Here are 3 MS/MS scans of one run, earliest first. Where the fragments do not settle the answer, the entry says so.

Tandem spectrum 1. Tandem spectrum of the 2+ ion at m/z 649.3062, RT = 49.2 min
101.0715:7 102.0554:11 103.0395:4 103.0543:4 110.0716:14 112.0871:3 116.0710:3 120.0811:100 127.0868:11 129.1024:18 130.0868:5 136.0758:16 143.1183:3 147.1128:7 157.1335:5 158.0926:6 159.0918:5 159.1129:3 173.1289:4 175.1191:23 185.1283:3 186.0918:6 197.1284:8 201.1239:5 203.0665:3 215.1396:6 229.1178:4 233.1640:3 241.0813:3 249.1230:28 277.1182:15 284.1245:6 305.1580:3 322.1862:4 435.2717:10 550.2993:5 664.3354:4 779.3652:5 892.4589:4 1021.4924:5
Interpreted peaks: y1 at 175.1191, y2 at 322.1862, y3 at 435.2717, y4 at 550.2993, y5 at 664.3354, y6 at 779.3652, y7 at 892.4589, y8 at 1021.4924, b2 at 277.1182, y1-NH3 at 158.0926, y2-NH3 at 305.1580, a2 at 249.1230, int(LN[Deamidated]-CO) at 201.1239, int(LN[Deamidated]) at 229.1178, Imm-E at 102.0554, Imm-R-NH3 at 112.0871, Imm-F at 120.0811
Rank 1: FEELN[Deamidated]NDLFR (0.90) / FEELNN[Deamidated]DLFR (0.10)
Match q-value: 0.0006
Stretches of unproven order: F1-E2

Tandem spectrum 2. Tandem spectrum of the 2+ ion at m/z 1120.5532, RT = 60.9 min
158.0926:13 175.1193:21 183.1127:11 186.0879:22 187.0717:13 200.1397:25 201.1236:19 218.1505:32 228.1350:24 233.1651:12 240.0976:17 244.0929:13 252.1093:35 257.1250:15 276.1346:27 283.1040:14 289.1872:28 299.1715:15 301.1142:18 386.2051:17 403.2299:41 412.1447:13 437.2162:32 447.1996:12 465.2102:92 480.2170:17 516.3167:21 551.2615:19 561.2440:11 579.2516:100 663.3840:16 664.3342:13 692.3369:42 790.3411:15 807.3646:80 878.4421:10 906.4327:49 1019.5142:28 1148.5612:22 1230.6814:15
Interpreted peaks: y2 at 218.1505, y9 at 1019.5142, y10 at 1148.5612, y2-H2O at 200.1397, y2-NH3 at 201.1236
Rank 1: [Carbamyl]-AVEFAFRVEEDSVWSQVAK (0.35) / none of these (0.65)

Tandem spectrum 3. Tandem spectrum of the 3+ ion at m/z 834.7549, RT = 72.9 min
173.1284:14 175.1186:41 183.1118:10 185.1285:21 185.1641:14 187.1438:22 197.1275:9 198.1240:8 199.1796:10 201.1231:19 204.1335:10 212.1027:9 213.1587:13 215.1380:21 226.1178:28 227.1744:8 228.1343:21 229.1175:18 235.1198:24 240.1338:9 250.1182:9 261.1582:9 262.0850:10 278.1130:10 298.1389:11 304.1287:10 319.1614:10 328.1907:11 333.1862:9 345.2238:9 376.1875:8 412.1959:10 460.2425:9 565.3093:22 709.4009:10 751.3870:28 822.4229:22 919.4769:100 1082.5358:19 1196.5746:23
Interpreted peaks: y1 at 175.1186, y3 at 345.2238, y5 at 565.3093, y6 at 751.3870, y7 at 822.4229, y8 at 919.4769, y8++ at 460.2425, y9 at 1082.5358, y10 at 1196.5746, b2 at 185.1285, int(SL-CO) at 173.1284, int(SL-H2O) at 183.1118, int(TL-CO) at 187.1438, int(TL-H2O) at 197.1275, int(SL) at 201.1231, int(TL) at 215.1380, int(LN) at 228.1343, int(LD) at 229.1175, int(NY-CO) at 250.1182, int(FL) at 261.1582, int(SC[Propionamide]) at 262.0850, int(NY) at 278.1130, int(FLD) at 376.1875, int(PAWG) at 412.1959
Rank 1: LASC[Propionamide]FLDSLATLNYPAWGYGLR (0.35) / none of these (0.65)

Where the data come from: enzyme=trypsin. The method of fragmentation was HCD.